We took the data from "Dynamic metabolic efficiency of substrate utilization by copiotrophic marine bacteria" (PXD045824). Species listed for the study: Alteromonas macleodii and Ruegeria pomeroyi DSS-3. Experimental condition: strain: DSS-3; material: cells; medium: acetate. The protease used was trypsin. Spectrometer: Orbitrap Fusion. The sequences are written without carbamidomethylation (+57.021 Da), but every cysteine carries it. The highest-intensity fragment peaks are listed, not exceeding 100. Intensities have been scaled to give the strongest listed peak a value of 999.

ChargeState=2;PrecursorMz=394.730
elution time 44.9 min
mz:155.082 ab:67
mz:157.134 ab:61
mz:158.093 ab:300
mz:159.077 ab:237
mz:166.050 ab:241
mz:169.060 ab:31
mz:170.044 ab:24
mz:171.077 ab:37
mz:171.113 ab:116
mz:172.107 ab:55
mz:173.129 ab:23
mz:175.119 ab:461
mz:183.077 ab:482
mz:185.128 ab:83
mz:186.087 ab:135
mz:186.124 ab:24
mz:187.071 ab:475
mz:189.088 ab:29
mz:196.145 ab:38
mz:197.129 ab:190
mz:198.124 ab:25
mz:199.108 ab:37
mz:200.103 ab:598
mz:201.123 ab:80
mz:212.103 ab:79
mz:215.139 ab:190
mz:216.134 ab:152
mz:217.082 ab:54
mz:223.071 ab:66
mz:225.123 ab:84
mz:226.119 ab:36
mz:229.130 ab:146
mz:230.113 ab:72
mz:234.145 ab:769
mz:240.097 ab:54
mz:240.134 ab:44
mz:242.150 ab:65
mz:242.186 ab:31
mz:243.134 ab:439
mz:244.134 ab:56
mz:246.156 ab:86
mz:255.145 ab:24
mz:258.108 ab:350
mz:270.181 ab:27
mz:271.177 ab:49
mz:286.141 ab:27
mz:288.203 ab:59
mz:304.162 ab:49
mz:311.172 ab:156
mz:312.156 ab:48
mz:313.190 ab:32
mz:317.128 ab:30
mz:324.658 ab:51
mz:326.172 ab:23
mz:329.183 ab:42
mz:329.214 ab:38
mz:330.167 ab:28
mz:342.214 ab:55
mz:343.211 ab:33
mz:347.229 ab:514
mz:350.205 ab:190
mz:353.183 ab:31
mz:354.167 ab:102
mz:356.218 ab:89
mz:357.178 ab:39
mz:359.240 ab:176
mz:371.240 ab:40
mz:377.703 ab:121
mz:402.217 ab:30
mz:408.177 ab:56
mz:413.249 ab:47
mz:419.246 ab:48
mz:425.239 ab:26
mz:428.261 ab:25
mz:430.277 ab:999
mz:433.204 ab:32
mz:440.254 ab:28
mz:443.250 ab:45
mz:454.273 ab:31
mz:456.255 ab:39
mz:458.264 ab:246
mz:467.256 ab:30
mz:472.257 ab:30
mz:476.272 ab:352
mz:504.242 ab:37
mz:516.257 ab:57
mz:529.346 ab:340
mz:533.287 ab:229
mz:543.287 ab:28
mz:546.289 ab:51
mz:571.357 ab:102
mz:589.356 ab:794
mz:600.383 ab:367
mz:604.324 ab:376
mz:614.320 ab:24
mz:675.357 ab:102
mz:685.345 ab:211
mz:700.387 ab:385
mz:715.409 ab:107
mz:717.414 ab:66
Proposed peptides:
#1 AQIELSK, secure
Mods: none | Monoisotopic mass: 787.4440 Da | Share of listed intensity explained: 35% | Order not fixed by the main ion series: S6-K7
Marked peaks: 589.36 y5+ | 234.15 y2+ | 200.10 b2+ | 347.23 y3+ | 183.08 b2-NH3+ | 700.39 y6-NH3+ | 476.27 y4+ | 458.26 y4-H2O+ | 350.21 y6-H2O++ | 216.13 y2-H2O+ | 356.22 internal-IEL | 717.41 y6+ | 172.11 a2+ | 312.16 internal-ELS-H2O | 443.25 internal-IELS | 313.19 b3+ | 330.17 internal-ELS
Probable second peptide in the scan: ADAVALAR (2+), giving 175.12 y1+ | 187.07 b2+ | 246.16 y2+ | 258.11 b3+ | 357.18 b4+ | 359.24 y3+ | 430.28 y4+ | 529.35 y5+ | 600.38 y6+ | 715.41 y7+